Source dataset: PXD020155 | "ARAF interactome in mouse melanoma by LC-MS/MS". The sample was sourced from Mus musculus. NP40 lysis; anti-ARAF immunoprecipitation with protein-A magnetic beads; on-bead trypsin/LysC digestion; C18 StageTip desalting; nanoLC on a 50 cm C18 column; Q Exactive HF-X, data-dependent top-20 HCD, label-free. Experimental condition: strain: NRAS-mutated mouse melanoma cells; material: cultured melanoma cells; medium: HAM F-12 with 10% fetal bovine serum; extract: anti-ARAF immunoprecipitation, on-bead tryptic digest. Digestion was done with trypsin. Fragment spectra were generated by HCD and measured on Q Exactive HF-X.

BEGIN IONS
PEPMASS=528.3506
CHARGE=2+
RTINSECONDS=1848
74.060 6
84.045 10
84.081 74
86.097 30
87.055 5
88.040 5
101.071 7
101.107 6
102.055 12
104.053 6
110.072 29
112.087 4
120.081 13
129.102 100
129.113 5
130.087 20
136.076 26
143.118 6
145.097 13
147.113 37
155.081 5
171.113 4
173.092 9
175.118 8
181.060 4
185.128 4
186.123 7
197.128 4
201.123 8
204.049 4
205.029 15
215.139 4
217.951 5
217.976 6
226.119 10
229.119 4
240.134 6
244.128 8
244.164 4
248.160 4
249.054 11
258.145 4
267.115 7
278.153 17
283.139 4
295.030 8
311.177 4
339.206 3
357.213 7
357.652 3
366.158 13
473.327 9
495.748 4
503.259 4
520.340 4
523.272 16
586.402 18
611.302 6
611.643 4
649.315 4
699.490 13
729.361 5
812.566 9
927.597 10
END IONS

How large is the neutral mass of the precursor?
A neutral mass of 1054.687 Da follows from (m/z − 1.00728) × 2.

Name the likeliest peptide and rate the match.
KDILIGRIK, 99%

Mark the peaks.
84.081 (imm. K-NH3), 86.097 (imm. L/I), 88.040 (imm. D), 101.107 (a1), 112.087 (imm. R-NH3), 129.102 (y1-H2O), 129.113 (imm. R), 130.087 (y1-NH3), 147.113 (y1), 226.119 (b2-H2O), 244.128 (b2), 339.206 (b3-H2O), 357.213 (b3), 586.402 (y5), 699.490 (y6), 812.566 (y7), 927.597 (y8)